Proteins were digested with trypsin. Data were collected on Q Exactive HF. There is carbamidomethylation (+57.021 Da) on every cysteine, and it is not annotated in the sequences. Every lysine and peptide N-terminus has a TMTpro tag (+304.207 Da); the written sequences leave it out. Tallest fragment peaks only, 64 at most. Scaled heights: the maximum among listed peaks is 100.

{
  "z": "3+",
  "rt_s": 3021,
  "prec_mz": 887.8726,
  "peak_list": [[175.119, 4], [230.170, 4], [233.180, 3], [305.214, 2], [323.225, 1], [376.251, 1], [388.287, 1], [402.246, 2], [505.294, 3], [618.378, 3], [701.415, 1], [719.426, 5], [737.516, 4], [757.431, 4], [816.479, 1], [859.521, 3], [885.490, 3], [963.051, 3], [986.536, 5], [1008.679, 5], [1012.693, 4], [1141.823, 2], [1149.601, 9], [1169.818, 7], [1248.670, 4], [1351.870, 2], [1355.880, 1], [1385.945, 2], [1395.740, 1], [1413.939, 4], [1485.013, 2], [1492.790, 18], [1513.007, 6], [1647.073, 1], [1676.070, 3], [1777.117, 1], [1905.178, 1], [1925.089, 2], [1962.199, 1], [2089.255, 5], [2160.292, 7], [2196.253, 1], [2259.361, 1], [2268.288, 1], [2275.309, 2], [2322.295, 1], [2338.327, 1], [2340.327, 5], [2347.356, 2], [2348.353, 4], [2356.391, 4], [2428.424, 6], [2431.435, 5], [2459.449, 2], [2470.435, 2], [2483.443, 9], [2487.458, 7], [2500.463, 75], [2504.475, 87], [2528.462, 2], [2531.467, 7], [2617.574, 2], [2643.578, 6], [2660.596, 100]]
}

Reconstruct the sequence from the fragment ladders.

Precursor at m/z 887.8726 and 3+, hence neutral mass 2660.596 Da.

Start at 19.018 (water plus a proton) and follow the y series from the C-terminus:
y1 175.119: +156.101 = R
y3 402.246: +227.127 = a gap (could be A + R, or L/I + N, or Q + V, in either order)
y ion 757.431: +355.185 = an unassigned stretch
y ion 885.490: +128.059 = Q
y ion 986.536: +101.046 = T
y ion 1149.601: +163.065 = Y
y ion 1248.670: +99.069 = V
y ion 1395.740: +147.070 = F
y ion 1492.790: +97.050 = P
y ion 1925.089: +432.299 = K(+304.21)
What remains between the final y ion and the whole peptide (MH+)? 736.51 = K(+304.21) with the terminal +304.21

In the b series, reading runs from the N-terminus and begins at a proton (1.007):
b1 737.516: +736.509 = K(+304.21) with the terminal +304.21
b2 1169.818: +432.302 = K(+304.21)
b4 1413.939: +244.121 = a gap (could be F + P, or L/I + M, in either order)
b5 1513.007: +99.068 = V
b6 1676.070: +163.063 = Y
b7 1777.117: +101.047 = T
b8 1905.178: +128.061 = Q
b9 1962.199: +57.021 = G

The complement of y 402.246 lies 298.17 from b 1962.199: an unassigned stretch

From these steps alone: KKPFVYTQG<gap 298.17><gap 227.127>R.

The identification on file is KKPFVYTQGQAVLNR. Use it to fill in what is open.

QAV accounts for the 298.17 gap (calc. 298.164).
LN accounts for the 227.127 gap (calc. 227.127).
Whole peptide: calculated 2660.595 Da, measured 2660.596.

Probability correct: 0.99
Labelled peaks:
175.119	y1
305.214	intact tag
402.246	y3
737.516	b1
757.431	y7
885.490	y8
963.051	y14^2
986.536	y9
1141.823	a2
1149.601	y10
1169.818	b2
1248.670	y11
1385.945	a4
1395.740	y12
1413.939	b4
1485.013	a5
1492.790	y13
1513.007	b5
1676.070	b6
1777.117	b7
1905.178	b8
1925.089	y14
1962.199	b9